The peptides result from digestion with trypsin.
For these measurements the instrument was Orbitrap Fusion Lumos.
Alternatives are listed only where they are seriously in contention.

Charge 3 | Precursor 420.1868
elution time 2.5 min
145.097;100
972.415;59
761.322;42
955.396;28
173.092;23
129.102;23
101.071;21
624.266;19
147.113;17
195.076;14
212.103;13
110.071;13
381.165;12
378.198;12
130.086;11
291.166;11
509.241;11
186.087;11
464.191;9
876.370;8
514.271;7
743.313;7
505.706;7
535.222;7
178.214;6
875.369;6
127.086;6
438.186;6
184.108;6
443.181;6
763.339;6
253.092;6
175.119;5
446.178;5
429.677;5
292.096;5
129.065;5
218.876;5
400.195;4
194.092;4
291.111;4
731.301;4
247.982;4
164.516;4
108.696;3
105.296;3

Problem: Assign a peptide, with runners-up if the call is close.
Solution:
* TANPNHDMSGSK (near certain)

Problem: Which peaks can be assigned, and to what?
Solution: {"immonium H": 110.071, "y1-H2O": 129.102, "y1-NH3": 130.086, "a2": 145.097, "y1": 147.113, "b2": 173.092, "NP-CO internal": 184.108, "AN internal": 186.087, "NP internal": 212.103, "HD internal": 253.092, "y3": 291.166, "y4": 378.198, "y7++": 381.165, "y8-NH3++": 429.677, "y8++": 438.186, "PNHD internal": 464.191, "y5": 509.241, "y10-NH3++": 535.222, "y6": 624.266, "y7-H2O": 743.313, "y7": 761.322, "y8": 875.369, "y9-NH3": 955.396, "y9": 972.415}